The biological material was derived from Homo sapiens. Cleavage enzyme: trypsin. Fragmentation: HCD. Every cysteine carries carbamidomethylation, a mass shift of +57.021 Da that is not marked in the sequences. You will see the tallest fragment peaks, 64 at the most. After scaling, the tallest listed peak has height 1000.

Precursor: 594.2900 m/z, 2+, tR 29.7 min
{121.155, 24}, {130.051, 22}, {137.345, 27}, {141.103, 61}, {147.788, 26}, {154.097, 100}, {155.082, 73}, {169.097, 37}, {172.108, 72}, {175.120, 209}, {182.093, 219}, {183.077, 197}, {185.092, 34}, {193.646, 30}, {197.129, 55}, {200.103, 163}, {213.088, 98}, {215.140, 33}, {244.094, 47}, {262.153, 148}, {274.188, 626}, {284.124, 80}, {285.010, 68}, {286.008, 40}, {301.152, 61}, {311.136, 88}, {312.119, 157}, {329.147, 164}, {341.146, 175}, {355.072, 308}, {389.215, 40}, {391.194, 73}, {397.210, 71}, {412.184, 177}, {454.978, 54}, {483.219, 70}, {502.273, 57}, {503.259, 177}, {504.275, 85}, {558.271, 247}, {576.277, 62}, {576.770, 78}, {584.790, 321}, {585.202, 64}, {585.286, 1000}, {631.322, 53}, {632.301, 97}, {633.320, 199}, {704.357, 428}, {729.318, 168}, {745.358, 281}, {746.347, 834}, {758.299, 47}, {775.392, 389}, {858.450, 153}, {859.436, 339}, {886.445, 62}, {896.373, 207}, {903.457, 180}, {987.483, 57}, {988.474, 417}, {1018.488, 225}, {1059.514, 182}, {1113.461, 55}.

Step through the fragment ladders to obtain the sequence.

The precursor ion at m/z 594.2900 carries charge 2+, so its neutral mass is 1186.565 Da.

y series from the C-terminal end, starting value H2O + H+ (19.018):
y1 175.120: +156.102 = R
y2 274.188: +99.068 = V
y3 389.215: +115.027 = possibly D
y4 503.259: +114.044 = N
y5 632.301: +129.042 = E
y6 746.347: +114.046 = N
y7 859.436: +113.089 = L/I
y8 988.474: +129.038 = E
y9 1059.514: +71.040 = A
The last y ion falls 128.06 short of MH+, which corresponds to Q

Reading from the N-terminal end, the b series starts at a proton (1.007):
b2 200.103: +199.096 = a mass that would fit A + Q
b3 329.147: +129.044 = E

These singly charged ions give only part of the sequence: QAELNEN[115.027]VR. Each L may be isoleucine.

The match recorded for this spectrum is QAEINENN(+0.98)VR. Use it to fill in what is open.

115.027 = N(+0.98) (calculated 115.027)
The peptide's calculated mass is 1186.558 Da.

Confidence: 0.99
Peak identities:
| m/z | ion |
|---|---|
| 175.120 | y1 +R |
| 274.188 | y2 +V |
| 389.215 | y3 +N(+0.98) |
| 503.259 | y4 +N |
| 632.301 | y5 +E |
| 746.347 | y6 +N |
| 859.436 | y7 +I |
| 988.474 | y8 +E |
| 1059.514 | y9 +A |
| 200.103 | b2 +QA |
| 329.147 | b3 +E |
| 729.318 | y6-NH3 |
| 182.093 | b2-H2O |
| 183.077 | b2-NH3 |
| 311.136 | b3-H2O |
| 312.119 | b3-NH3 |
| 896.373 | b8-H2O |
| 172.108 | a2 |
| 301.152 | a3 |
| 585.286 | parent-H2O 2+ |
| 244.094 | int NE |